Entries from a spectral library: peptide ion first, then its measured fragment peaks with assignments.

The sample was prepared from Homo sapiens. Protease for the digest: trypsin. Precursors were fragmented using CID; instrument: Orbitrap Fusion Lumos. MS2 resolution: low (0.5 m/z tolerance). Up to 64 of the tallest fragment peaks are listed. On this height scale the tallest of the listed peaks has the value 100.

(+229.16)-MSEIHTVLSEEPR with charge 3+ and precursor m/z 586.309
251.17 [6]
272.25 [53] "y2"
376.33 [24]
380.51 [8]
400.32 [6]
401.25 [7] "y3"
414.31 [26] "b5 2+"
433.34 [13]
441.83 [8]
442.82 [10]
444.58 [12]
454.11 [9]
455.85 [27] "b6-H2O 2+"
464.83 [42] "b6 2+"
483.32 [5]
491.41 [5]
492.35 [7]
500.29 [5]
501.24 [6]
505.39 [42] "b7-H2O 2+"
514.36 [27] "b7 2+"
525.38 [16] "y9-H2O 2+"
530.30 [8] "y4"
534.42 [12] "y9 2+"
537.37 [34]
549.48 [5]
556.64 [6]
558.96 [8]
561.70 [12]
563.68 [6]
565.03 [8]
565.82 [6]
568.41 [10]
569.63 [13]
570.89 [27] "b8 2+"
571.78 [8]
574.34 [14]
575.43 [5]
577.36 [64] "b3"
578.06 [10]
580.41 [100] "parent-H2O 3+"
581.93 [6] "y10-H2O 2+"
597.40 [7]
605.36 [7] "b9-H2O 2+"
614.48 [5] "b9 2+"
617.34 [32] "y5"
618.35 [9] "y5 13C"
662.71 [13]
669.98 [14] "b10-H2O 2+"
678.86 [7] "b10 2+"
690.44 [34] "b4"
691.46 [5] "b4 13C"
716.46 [8]
730.49 [44] "y6"
731.36 [5] "y6 13C"
734.52 [65] "b11-H2O 2+"
743.49 [57] "b11 2+"
744.42 [20]
827.52 [5] "b5"
829.50 [26] "y7"
912.54 [8] "y8-H2O"
930.54 [28] "y8"
997.57 [9]
998.49 [6]
Chance of being right: 0.99

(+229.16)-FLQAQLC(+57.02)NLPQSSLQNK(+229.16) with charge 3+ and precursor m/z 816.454
313.26 [3]
376.32 [6] "y1"
465.98 [5]
490.38 [13] "y2 or b2"
491.38 [4]
495.32 [3]
548.54 [3]
557.27 [11] "y8-NH3 2+ or y8-H2O 2+"
558.01 [2]
566.12 [41] "y8 2+"
600.36 [2]
601.41 [3]
602.69 [2]
618.44 [20] "y3 or b3"
619.43 [5]
622.61 [4] "y9 2+"
641.40 [3]
659.67 [100] "b9 2+"
660.69 [3]
679.67 [3] "y10 2+"
689.55 [3] "b4"
715.67 [3]
731.56 [5] "y4"
732.48 [2] "y4 13C"
744.52 [2]
745.49 [2]
750.72 [2]
751.43 [3]
759.64 [3] "y11 2+"
772.38 [2]
783.59 [5]
784.90 [4]
785.82 [2]
786.98 [3]
792.81 [7]
795.72 [9]
799.28 [3]
800.68 [3]
801.86 [9]
805.07 [10]
807.95 [3]
841.40 [4]
846.66 [5]
850.18 [3]
887.57 [2] "y6-H2O"
893.32 [3]
905.63 [5] "y6"
906.90 [16]
930.59 [9] "b6"
931.61 [5] "b6 13C"
1037.01 [8]
1090.60 [3] "b7"
1091.63 [2] "b7 13C"
1112.65 [3] "y8-H2O"
1113.71 [5] "y8-NH3"
1114.70 [3] "y8-NH3 13C"
1130.70 [27] "y8"
1131.68 [23] "y8 13C"
1147.30 [2]
1204.67 [2] "b8"
1205.65 [4]
1317.74 [26] "b9"
1318.77 [34]
1319.73 [4]
Chance of being right: 0.99

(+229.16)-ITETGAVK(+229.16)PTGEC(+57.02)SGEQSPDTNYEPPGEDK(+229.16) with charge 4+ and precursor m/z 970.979
376.26 [5] "y1"
387.79 [4] "y5 2+"
436.40 [45] "y6 2+"
491.30 [4] "y2"
492.19 [3]
500.85 [3] "y7 2+"
563.57 [22]
565.45 [4]
620.52 [4] "y3"
630.00 [30] "b8 2+"
677.50 [5] "y4"
720.35 [5]
743.80 [4]
764.42 [3]
774.52 [5] "y5"
795.91 [7] "y12 2+"
807.47 [4]
822.22 [6] "b12 2+"
839.60 [5] "y13 2+"
864.53 [6]
865.54 [5]
870.64 [3]
871.55 [60] "y6"
872.51 [20] "y6 13C"
901.37 [4] "b7"
902.44 [7]
907.30 [4]
911.06 [3]
935.37 [3]
936.25 [3]
946.00 [6]
950.95 [4]
955.82 [4]
961.26 [10]
982.63 [4] "y7-H2O"
993.08 [4]
998.78 [11]
1000.61 [10] "y7"
1001.66 [4] "y7 13C"
1004.53 [14]
1024.30 [7]
1038.69 [8] "b16 2+"
1102.56 [11] "b17 2+"
1103.20 [16]
1124.82 [5]
1136.99 [3]
1137.75 [3]
1146.39 [42] "b18 2+"
1164.66 [3]
1252.50 [3]
1297.81 [4]
1302.43 [5]
1303.21 [4]
1312.15 [3] "y22 2+"
1359.74 [6] "b22 2+"
1441.73 [11]
1482.70 [3]
1497.06 [5]
1497.81 [3]
1506.03 [100] "b24 2+"
1506.74 [28]
1752.63 [5]
1785.71 [3]
1786.78 [7]
Chance of being right: 0.99